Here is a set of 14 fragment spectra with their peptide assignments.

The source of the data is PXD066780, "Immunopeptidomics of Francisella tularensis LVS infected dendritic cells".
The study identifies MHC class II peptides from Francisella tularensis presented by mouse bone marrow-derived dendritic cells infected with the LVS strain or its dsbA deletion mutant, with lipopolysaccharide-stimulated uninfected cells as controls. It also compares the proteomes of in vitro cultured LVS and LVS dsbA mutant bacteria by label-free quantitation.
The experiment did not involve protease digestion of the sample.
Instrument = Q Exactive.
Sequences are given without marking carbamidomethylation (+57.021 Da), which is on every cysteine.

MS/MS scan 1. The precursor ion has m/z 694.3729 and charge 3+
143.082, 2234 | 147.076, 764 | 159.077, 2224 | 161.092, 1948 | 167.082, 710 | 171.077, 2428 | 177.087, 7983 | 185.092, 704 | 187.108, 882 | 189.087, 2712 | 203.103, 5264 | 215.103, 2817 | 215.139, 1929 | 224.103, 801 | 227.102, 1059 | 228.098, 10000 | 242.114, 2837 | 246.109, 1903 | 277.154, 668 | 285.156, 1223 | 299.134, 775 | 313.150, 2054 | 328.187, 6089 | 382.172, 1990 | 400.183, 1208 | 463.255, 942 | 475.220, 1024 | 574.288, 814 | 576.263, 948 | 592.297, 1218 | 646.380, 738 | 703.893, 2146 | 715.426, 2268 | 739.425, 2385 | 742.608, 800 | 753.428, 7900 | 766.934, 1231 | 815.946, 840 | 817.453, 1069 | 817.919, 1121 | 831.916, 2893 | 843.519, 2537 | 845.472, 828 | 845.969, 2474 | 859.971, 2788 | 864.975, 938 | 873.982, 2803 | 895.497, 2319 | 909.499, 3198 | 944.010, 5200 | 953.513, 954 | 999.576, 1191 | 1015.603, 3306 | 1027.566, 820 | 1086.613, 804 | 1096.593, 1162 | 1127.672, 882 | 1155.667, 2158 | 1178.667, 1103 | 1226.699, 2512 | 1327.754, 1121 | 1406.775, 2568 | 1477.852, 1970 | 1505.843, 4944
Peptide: VDLYTAKGLFRAAVPSGASTG
Posterior probability: 0.90
Mods: none; Mass error: +0.8 ppm; Intensity explained: 46%; Bonds covered: 9 of 20; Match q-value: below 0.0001
Labelled peaks: 159.077 [y(2)-H2O], 177.087 [y(2)], 187.108 [a(2)], 215.103 [b(2)], 224.103 [PSG-H2O internal], 242.114 [PSG internal], 246.109 [y(3)-H2O], 313.150 [PSGA internal], 328.187 [b(3)], 400.183 [PSGAS internal], 574.288 [b(5)-H2O], 576.263 [y(7)], 592.297 [b(5)], 703.893 [b(13)++], 753.428 [b(14)++], 845.472 [b(16)++], 864.975 [b(17)-H2O++], 873.982 [b(17)++], 909.499 [b(18)++], 944.010 [b(19)-H2O++], 1406.775 [b(13)], 1477.852 [a(14)], 1505.843 [b(14)]

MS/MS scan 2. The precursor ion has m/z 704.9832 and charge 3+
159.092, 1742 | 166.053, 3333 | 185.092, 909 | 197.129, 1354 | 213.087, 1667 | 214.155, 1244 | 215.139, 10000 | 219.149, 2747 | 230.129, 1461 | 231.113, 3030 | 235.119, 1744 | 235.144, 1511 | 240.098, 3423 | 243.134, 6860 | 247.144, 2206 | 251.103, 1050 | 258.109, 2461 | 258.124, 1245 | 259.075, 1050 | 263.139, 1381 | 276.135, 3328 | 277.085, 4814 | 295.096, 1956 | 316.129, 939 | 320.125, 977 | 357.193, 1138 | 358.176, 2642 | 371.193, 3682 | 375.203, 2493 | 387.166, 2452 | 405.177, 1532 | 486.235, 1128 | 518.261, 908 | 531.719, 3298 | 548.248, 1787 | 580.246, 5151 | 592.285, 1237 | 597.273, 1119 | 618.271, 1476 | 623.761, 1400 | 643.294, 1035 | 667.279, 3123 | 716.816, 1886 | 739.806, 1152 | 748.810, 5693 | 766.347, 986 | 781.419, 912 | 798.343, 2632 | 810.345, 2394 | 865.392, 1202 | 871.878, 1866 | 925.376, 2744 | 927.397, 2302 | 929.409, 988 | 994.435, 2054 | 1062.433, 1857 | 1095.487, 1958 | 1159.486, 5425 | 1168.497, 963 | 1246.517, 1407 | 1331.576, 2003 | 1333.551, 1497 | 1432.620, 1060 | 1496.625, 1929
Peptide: IEQFVYSSPHDNKSWEM(+15.99)
Posterior probability: 0.99
Mods: oxidation on M17; Mass error: +0.9 ppm; Intensity explained: 81%; Bonds covered: 12 of 16; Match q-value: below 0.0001
Labelled peaks: 159.092 [Imm-W], 166.053 [y(1)], 185.092 [SP internal], 215.139 [a(2)], 219.149 [FV-CO internal], 235.119 [PH internal], 235.144 [VY-CO internal], 240.098 [EQ-H2O internal], 243.134 [b(2)], 247.144 [FV internal], 251.103 [YS internal], 258.109 [EQ internal], 263.139 [VY internal], 276.135 [QF internal], 277.085 [y(2)-H2O], 295.096 [y(2)], 316.129 [WE internal], 371.193 [b(3)], 375.203 [QFV internal], 387.166 [EQF-H2O internal], 405.177 [EQF internal], 518.261 [b(4)], 531.719 [y(8)++], 548.248 [y(9)-CH4SO++], 580.246 [y(9)++], 592.285 [PHDNK internal], 623.761 [y(10)++], 643.294 [b(11)-H2O++], 667.279 [y(11)++], 716.816 [y(12)-CH4SO++], 739.806 [y(12)-H2O++], 748.810 [y(12)++], 766.347 [y(13)-CH4SO++], 798.343 [y(13)++], 810.345 [y(6)], 871.878 [y(14)++], 925.376 [y(7)], 927.397 [y(15)-NH3++], 1062.433 [y(8)], 1095.487 [y(9)-CH4SO], 1159.486 [y(9)], 1246.517 [y(10)], 1333.551 [y(11)], 1432.620 [y(12)-CH4SO], 1496.625 [y(12)]

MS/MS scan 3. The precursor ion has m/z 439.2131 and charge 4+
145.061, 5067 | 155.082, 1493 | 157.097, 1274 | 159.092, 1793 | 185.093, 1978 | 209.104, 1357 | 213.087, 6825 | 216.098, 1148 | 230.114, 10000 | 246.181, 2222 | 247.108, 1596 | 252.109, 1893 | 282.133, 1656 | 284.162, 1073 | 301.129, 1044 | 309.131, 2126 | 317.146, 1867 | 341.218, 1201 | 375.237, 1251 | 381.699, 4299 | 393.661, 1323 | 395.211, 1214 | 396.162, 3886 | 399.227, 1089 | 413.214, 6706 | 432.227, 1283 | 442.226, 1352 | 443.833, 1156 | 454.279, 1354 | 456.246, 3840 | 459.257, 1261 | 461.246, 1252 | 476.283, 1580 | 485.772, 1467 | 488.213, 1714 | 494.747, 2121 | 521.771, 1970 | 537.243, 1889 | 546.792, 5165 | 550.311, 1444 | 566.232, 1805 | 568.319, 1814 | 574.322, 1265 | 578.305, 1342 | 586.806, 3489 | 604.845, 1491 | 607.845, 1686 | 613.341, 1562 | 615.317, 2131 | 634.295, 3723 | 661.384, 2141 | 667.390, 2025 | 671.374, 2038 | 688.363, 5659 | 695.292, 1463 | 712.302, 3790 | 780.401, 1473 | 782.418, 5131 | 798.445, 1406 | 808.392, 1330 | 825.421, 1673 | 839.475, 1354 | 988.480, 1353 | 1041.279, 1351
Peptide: GNHSSTQYPDVNHAKV
Posterior probability: 0.99
Mods: none; Mass error: +3.0 ppm; Intensity explained: 18%; Bonds covered: 8 of 15; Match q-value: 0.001
Labelled peaks: 246.181 [y(2)], 309.131 [b(3)], 396.162 [b(4)], 454.279 [y(4)], 521.771 [y(9)++], 566.232 [b(6)-H2O], 568.319 [y(5)], 667.390 [y(6)], 712.302 [b(7)], 782.418 [y(7)]

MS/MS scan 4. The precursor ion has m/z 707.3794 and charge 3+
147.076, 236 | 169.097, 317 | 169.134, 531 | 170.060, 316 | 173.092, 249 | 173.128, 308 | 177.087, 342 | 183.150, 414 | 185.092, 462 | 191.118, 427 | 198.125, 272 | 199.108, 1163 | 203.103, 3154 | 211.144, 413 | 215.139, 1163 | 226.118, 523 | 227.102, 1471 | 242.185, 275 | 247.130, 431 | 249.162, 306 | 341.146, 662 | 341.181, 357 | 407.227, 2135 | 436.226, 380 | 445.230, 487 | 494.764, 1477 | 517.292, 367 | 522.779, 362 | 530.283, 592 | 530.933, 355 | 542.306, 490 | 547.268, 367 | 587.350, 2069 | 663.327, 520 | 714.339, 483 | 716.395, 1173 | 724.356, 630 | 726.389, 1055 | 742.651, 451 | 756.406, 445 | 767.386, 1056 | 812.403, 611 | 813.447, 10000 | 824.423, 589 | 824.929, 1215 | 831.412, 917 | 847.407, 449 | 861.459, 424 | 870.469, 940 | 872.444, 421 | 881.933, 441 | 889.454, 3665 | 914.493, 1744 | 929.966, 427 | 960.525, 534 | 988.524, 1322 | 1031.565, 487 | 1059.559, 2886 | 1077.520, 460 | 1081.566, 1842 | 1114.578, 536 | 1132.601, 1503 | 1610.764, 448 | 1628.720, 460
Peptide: GNRITPSYVAFTPEGERLI
Posterior probability: 0.99
Mods: none; Mass error: +4.8 ppm; Intensity explained: 63%; Bonds covered: 9 of 18; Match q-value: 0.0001
Labelled peaks: 185.092 [PS internal], 199.108 [TP internal], 215.139 [IT internal], 227.102 [PE internal], 407.227 [y(7)++], 436.226 [b(8)-H2O++], 445.230 [b(8)++], 494.764 [b(9)++], 530.283 [b(10)++], 542.306 [b(5)], 587.350 [y(5)], 716.395 [y(6)], 726.389 [b(7)], 767.386 [b(14)++], 813.447 [y(7)], 861.459 [a(8)], 889.454 [b(8)], 914.493 [y(8)], 929.966 [b(17)-NH3++], 960.525 [a(9)], 988.524 [b(9)], 1031.565 [a(10)], 1059.559 [b(10)], 1132.601 [y(10)]

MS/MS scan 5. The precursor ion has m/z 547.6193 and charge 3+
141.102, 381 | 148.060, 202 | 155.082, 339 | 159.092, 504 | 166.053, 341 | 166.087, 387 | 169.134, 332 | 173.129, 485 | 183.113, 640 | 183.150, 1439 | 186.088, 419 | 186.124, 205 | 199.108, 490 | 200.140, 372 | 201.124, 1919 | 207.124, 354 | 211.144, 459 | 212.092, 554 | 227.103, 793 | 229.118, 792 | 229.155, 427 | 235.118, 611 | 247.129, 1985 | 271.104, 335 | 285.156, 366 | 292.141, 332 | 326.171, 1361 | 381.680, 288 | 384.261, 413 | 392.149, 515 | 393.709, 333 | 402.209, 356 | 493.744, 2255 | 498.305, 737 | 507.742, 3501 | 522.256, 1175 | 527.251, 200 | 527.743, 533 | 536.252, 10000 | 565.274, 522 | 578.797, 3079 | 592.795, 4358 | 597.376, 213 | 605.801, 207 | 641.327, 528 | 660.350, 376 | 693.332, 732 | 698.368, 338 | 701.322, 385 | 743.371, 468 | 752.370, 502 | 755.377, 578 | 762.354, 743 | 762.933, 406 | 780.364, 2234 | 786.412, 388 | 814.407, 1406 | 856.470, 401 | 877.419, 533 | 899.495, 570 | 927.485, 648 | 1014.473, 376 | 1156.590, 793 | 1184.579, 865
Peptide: RGTSYQSPHGIPIDL
Posterior probability: 0.99
Mods: none; Mass error: +2.6 ppm; Intensity explained: 60%; Bonds covered: 11 of 14; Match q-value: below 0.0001
Labelled peaks: 183.150 [IP-CO internal], 207.124 [PH-CO internal], 211.144 [IP internal], 229.118 [y(2)-H2O], 235.118 [PH internal], 247.129 [y(2)], 292.141 [PHG internal], 326.171 [PID internal], 381.680 [b(7)-H2O++], 402.209 [b(4)], 507.742 [b(9)++], 527.251 [b(10)-H2O++], 527.743 [b(10)-NH3++], 536.252 [b(10)++], 565.274 [b(5)], 592.795 [b(11)++], 641.327 [b(12)++], 693.332 [b(6)], 752.370 [a(7)], 755.377 [b(14)++], 762.354 [b(7)-H2O], 780.364 [b(7)], 877.419 [b(8)], 1014.473 [b(9)], 1156.590 [a(11)], 1184.579 [b(11)]

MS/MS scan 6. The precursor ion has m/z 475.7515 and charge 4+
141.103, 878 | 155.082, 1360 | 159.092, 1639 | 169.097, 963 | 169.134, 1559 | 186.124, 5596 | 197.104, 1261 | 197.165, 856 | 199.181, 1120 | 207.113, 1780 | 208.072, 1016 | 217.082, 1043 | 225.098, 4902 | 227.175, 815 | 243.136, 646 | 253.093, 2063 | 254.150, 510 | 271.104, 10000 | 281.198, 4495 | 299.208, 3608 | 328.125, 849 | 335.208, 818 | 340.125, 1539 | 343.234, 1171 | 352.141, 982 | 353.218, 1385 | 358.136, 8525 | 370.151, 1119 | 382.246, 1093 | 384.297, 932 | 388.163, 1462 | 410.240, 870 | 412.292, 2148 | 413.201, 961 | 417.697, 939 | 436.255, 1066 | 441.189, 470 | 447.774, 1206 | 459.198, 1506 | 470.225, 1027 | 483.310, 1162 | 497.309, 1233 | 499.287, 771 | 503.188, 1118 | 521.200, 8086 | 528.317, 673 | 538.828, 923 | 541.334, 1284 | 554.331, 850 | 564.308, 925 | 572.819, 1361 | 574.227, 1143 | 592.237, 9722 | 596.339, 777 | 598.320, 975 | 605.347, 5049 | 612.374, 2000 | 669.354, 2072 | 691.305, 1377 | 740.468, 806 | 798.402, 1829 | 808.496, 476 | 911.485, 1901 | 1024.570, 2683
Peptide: GKLLEAKGPVTDVAYSHD
Posterior probability: 0.99
Mods: none; Mass error: +1.6 ppm; Intensity explained: 74%; Bonds covered: 13 of 17; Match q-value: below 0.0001
Labelled peaks: 141.103 [b(3)-H2O++], 155.082 [GP internal], 169.097 [b(2)-NH3], 186.124 [b(2)], 197.104 [SH-CO internal], 199.181 [LL-CO internal], 217.082 [TD internal], 225.098 [SH internal], 227.175 [LL internal], 243.136 [LE internal], 253.093 [y(2)-H2O], 254.150 [GPV internal], 271.104 [y(2)], 281.198 [b(3)-H2O], 299.208 [b(3)], 340.125 [y(3)-H2O], 358.136 [y(3)], 370.151 [YSH-H2O internal], 382.246 [KGPV internal], 384.297 [a(4)], 388.163 [YSH internal], 412.292 [b(4)], 413.201 [PVTD internal], 447.774 [b(9)++], 459.198 [AYSH internal], 497.309 [b(10)++], 503.188 [y(4)-H2O], 521.200 [y(4)], 538.828 [b(11)-H2O++], 541.334 [b(5)], 574.227 [y(5)-H2O], 592.237 [y(5)], 596.339 [b(12)-H2O++], 605.347 [b(12)++], 612.374 [b(6)], 691.305 [y(6)], 740.468 [b(7)]

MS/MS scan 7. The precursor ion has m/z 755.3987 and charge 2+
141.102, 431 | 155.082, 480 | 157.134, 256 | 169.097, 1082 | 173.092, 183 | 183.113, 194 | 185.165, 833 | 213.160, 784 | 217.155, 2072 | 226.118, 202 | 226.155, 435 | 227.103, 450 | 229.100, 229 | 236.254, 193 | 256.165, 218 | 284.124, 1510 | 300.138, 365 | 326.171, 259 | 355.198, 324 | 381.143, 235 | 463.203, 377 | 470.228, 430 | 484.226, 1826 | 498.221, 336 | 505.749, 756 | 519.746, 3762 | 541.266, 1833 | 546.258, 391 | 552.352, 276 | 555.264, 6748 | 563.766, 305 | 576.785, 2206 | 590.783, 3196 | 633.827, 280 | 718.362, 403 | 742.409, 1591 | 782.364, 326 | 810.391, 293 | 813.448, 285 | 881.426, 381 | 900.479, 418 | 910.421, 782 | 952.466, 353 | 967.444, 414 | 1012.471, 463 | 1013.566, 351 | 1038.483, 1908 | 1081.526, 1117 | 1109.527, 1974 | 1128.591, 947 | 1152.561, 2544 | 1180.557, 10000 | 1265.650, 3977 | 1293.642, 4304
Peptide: APMYYRGAQAAIVV
Posterior probability: 0.99
Mods: none; Mass error: +1.2 ppm; Intensity explained: 72%; Bonds covered: 9 of 13; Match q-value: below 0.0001
Labelled peaks: 141.102 [a(2)], 169.097 [b(2)], 185.165 [IV-CO internal], 213.160 [IV internal], 217.155 [y(2)], 229.100 [PM internal], 256.165 [AAI internal], 300.138 [b(3)], 463.203 [b(4)], 519.746 [b(9)++], 546.258 [b(10)-H2O++], 555.264 [b(10)++], 590.783 [b(11)++], 782.364 [b(6)], 910.421 [b(8)], 1038.483 [b(9)], 1081.526 [a(10)], 1109.527 [b(10)], 1152.561 [a(11)], 1180.557 [b(11)], 1265.650 [a(12)], 1293.642 [b(12)]

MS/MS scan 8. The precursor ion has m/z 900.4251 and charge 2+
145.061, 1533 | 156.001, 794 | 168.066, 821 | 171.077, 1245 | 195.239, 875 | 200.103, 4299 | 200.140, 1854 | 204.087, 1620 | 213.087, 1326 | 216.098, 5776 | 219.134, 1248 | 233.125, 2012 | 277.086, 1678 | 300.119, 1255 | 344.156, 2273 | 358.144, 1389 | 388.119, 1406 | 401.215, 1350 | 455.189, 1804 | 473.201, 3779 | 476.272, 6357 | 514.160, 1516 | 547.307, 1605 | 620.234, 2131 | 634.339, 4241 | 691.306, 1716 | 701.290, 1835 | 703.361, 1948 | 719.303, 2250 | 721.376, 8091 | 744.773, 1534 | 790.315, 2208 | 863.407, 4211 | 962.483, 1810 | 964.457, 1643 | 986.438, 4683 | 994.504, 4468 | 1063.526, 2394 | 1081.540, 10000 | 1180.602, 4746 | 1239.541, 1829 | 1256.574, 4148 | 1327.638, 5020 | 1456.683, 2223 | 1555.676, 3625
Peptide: SGAQEM(+15.99)VSSSVSSAKETV
Posterior probability: 0.99
Mods: oxidation on M6; Mass error: +5.6 ppm; Intensity explained: 67%; Bonds covered: 12 of 17; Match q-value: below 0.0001
Labelled peaks: 145.061 [b(2)], 200.103 [AQ internal], 200.140 [AK internal], 216.098 [b(3)], 219.134 [y(2)], 277.086 [EM(+15.99) internal], 344.156 [b(4)], 455.189 [b(5)-H2O], 473.201 [b(5)], 476.272 [y(4)], 547.307 [y(5)], 620.234 [b(6)], 634.339 [y(6)], 691.306 [a(7)], 701.290 [b(7)-H2O], 703.361 [y(7)-H2O], 719.303 [b(7)], 721.376 [y(7)], 994.504 [y(10)], 1063.526 [y(11)-H2O], 1081.540 [y(11)], 1180.602 [y(12)], 1327.638 [y(13)], 1456.683 [y(14)]

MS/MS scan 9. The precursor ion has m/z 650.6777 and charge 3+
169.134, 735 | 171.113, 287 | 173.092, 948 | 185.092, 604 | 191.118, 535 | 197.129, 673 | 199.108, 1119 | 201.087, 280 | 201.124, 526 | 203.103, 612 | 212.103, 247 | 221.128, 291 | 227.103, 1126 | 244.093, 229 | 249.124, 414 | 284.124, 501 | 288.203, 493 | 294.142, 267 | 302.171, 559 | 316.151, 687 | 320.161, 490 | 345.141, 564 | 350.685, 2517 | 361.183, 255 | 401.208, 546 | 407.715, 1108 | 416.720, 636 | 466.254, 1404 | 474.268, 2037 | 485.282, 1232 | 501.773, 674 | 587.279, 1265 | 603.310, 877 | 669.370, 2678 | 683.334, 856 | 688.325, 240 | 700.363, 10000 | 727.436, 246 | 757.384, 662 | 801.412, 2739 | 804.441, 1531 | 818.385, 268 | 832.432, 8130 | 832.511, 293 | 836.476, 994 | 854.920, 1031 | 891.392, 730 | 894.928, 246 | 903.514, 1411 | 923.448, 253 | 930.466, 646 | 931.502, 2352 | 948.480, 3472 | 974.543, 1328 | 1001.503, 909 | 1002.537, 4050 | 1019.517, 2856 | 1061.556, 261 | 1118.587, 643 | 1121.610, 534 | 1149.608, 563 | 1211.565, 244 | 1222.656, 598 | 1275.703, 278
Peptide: NRITPSYVAFTPEGERL
Posterior probability: 0.99
Mods: none; Mass error: +5.4 ppm; Intensity explained: 79%; Bonds covered: 10 of 16; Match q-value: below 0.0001
Labelled peaks: 171.113 [VA internal], 185.092 [PS internal], 199.108 [TP internal], 221.128 [FT-CO internal], 227.103 [PE internal], 249.124 [FT internal], 284.124 [PEG internal], 288.203 [y(2)], 320.161 [AFT internal], 350.685 [y(6)++], 401.208 [y(7)++], 407.715 [b(7)-H2O++], 416.720 [b(7)++], 466.254 [b(8)++], 474.268 [y(4)], 485.282 [b(4)], 501.773 [b(9)++], 603.310 [y(5)], 669.370 [b(6)], 683.334 [y(6)-NH3], 700.363 [y(6)], 801.412 [y(7)], 804.441 [a(7)], 832.432 [b(7)], 930.466 [y(8)-H2O], 931.502 [b(8)], 948.480 [y(8)], 974.543 [a(9)], 1001.503 [y(9)-H2O], 1002.537 [b(9)], 1019.517 [y(9)], 1118.587 [y(10)], 1121.610 [a(10)], 1149.608 [b(10)]

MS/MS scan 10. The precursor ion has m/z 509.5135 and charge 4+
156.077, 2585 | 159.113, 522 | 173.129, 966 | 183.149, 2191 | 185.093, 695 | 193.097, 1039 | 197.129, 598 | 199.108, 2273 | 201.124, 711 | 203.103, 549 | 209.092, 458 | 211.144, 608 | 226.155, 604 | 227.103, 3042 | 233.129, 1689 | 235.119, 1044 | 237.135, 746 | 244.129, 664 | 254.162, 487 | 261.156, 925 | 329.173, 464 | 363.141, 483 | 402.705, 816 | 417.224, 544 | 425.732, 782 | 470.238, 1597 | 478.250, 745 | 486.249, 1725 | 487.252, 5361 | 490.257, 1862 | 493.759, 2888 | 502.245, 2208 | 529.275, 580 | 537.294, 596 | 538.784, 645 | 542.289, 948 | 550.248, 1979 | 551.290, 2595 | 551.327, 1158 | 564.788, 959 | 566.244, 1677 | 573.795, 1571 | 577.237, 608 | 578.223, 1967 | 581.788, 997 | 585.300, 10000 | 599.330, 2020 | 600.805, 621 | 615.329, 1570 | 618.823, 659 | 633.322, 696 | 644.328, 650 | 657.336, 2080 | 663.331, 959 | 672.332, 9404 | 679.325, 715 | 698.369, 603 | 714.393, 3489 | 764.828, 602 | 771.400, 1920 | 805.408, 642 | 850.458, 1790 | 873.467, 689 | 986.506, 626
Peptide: KVEYHFLSPYVSPRESP
Posterior probability: 0.90
Mods: none; Mass error: +1.9 ppm; Intensity explained: 37%; Bonds covered: 7 of 16; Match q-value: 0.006
Labelled peaks: 185.093 [y(2)-H2O], 203.103 [y(2)], 211.144 [b(2)-NH3], 329.173 [b(5)++], 402.705 [b(6)++], 470.238 [y(4)-H2O], 493.759 [b(8)-H2O++], 542.289 [b(9)-H2O++], 551.290 [b(9)++], 577.237 [EYHF internal], 585.300 [y(5)], 657.336 [b(5)], 672.332 [y(6)], 771.400 [y(7)], 986.506 [b(8)-H2O]

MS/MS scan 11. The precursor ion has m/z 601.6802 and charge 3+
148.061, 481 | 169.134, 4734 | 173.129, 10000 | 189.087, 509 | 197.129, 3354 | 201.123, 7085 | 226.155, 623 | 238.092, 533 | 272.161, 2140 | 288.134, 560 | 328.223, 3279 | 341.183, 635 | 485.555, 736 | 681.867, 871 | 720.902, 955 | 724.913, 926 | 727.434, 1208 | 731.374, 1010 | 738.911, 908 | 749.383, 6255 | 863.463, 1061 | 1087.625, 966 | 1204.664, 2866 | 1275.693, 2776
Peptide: SIASFKDPKISTSLPVL
Posterior probability: 0.90
Mods: none; Mass error: -0.1 ppm; Intensity explained: 79%; Bonds covered: 6 of 16; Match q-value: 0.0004
Labelled peaks: 169.134 [PV-CO internal], 173.129 [a(2)], 189.087 [ST internal], 197.129 [PV internal], 201.123 [b(2)], 226.155 [PK internal], 272.161 [b(3)], 328.223 [y(3)], 341.183 [b(4)-H2O], 681.867 [b(13)++], 731.374 [b(7)-H2O], 749.383 [b(7)], 1275.693 [b(12)]

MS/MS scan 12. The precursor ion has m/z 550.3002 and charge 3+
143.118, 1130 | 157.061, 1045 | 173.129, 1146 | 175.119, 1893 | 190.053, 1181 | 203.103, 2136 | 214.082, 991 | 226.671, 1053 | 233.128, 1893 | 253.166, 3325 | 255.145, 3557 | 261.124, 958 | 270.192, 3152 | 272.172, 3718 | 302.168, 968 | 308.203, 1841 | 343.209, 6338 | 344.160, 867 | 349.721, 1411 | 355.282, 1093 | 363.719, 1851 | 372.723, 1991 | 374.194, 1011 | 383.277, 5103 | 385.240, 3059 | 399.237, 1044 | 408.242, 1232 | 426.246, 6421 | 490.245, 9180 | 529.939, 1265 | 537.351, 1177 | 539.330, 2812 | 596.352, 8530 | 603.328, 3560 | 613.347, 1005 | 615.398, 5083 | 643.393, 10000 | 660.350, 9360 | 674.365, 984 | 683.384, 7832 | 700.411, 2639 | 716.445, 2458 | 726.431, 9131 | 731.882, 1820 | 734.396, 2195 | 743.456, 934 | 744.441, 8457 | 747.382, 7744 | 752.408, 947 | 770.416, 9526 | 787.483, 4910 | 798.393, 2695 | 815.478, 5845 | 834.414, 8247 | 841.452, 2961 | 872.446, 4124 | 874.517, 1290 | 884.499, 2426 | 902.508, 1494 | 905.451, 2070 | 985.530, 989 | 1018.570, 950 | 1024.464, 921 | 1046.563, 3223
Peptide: IRLPYTASSGLM(+15.99)APR
Posterior probability: 0.99
Mods: oxidation on M12; Mass error: +1.3 ppm; Intensity explained: 82%; Bonds covered: 12 of 14; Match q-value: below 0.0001
Labelled peaks: 175.119 [y(1)], 233.128 [PY-CO internal], 253.166 [b(2)-NH3], 255.145 [y(2)-NH3], 261.124 [PY internal], 270.192 [b(2)], 272.172 [y(2)], 302.168 [y(5)++], 343.209 [y(3)], 355.282 [a(3)], 363.719 [b(6)-H2O++], 372.723 [b(6)++], 374.194 [y(7)++], 383.277 [b(3)], 399.237 [b(7)-H2O++], 408.242 [b(7)++], 426.246 [y(4)-CH4SO], 490.245 [y(4)], 539.330 [y(5)-CH4SO], 596.352 [y(6)-CH4SO], 603.328 [y(5)], 615.398 [a(5)], 643.393 [b(5)], 660.350 [y(6)], 683.384 [y(7)-CH4SO], 716.445 [a(6)], 726.431 [b(6)-H2O], 744.441 [b(6)], 747.382 [y(7)], 770.416 [y(8)-CH4SO], 787.483 [a(7)], 815.478 [b(7)], 834.414 [y(8)], 841.452 [y(9)-CH4SO], 874.517 [a(8)], 884.499 [b(8)-H2O], 902.508 [b(8)], 905.451 [y(9)], 1018.570 [a(10)], 1046.563 [b(10)]

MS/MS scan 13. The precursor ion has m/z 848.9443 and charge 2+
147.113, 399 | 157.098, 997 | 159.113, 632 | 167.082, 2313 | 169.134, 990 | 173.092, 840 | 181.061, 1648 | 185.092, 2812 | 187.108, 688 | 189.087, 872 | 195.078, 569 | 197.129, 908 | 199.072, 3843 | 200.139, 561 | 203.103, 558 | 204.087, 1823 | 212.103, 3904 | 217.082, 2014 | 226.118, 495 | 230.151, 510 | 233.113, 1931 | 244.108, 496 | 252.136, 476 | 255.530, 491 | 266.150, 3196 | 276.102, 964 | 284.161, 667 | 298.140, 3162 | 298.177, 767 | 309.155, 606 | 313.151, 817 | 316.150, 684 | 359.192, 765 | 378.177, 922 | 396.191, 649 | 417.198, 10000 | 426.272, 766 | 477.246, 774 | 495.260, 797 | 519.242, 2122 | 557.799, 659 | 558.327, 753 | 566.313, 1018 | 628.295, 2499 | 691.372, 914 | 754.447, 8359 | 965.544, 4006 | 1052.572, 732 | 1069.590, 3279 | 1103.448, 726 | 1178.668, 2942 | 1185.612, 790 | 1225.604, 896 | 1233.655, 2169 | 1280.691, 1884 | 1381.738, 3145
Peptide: ESVPVTKTNLPNPSVD
Posterior probability: 0.90
Mods: none; Mass error: +3.6 ppm; Intensity explained: 46%; Bonds covered: 6 of 15; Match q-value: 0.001
Labelled peaks: 189.087 [a(2)], 199.072 [b(2)-H2O], 217.082 [b(2)], 233.113 [y(2)], 266.150 [SVP-H2O internal], 284.161 [SVP internal], 298.140 [b(3)-H2O], 298.177 [PVT internal], 309.155 [PNP internal], 316.150 [b(3)], 396.191 [PNPS internal], 417.198 [y(4)], 426.272 [PVTK internal], 495.260 [PNPSV internal], 628.295 [y(6)], 691.372 [y(13)++], 1052.572 [b(10)-NH3], 1069.590 [b(10)], 1185.612 [y(11)], 1280.691 [b(12)], 1381.738 [y(13)]

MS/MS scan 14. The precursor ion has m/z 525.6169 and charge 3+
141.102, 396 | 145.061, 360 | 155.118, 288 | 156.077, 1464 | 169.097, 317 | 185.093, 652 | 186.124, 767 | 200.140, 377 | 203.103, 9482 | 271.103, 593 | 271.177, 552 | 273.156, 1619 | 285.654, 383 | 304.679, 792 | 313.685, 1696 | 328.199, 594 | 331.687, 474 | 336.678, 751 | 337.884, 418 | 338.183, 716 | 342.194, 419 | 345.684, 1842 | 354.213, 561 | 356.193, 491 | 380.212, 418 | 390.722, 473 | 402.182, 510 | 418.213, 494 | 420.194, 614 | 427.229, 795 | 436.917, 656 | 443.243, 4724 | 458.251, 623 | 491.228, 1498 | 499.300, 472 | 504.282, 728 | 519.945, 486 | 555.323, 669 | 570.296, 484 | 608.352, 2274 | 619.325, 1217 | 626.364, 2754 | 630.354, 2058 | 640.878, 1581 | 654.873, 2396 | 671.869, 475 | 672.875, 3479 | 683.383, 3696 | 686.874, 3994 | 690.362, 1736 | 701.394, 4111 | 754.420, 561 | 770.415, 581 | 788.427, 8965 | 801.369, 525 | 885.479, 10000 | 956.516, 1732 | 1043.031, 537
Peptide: SGKM(+15.99)AKAPSAARSLPS
Posterior probability: 0.99
Mods: oxidation on M4; Mass error: +2.7 ppm; Intensity explained: 76%; Bonds covered: 10 of 15; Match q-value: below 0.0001
Labelled peaks: 141.102 [AP-CO internal], 145.061 [b(2)], 169.097 [AP internal], 185.093 [y(2)-H2O], 186.124 [GK internal], 200.140 [AK internal], 203.103 [y(2)], 271.177 [AKA internal], 273.156 [b(3)], 336.678 [b(7)-H2O++], 342.194 [y(7)-H2O++], 345.684 [b(7)++], 356.193 [b(4)-CH4SO], 402.182 [b(4)-H2O], 418.213 [M(+15.99)AKA internal], 420.194 [b(4)], 427.229 [b(5)-CH4SO], 443.243 [y(9)++], 491.228 [b(5)], 504.282 [precursor-CH4SO+++], 519.945 [precursor-NH3+++], 555.323 [b(6)-CH4SO], 570.296 [PSAARS internal], 619.325 [b(6)], 626.364 [b(7)-CH4SO], 630.354 [y(6)], 683.383 [y(7)-H2O], 686.874 [b(14)++], 690.362 [b(7)], 701.394 [y(7)], 770.415 [y(8)-H2O], 788.427 [y(8)], 885.479 [y(9)], 956.516 [y(10)]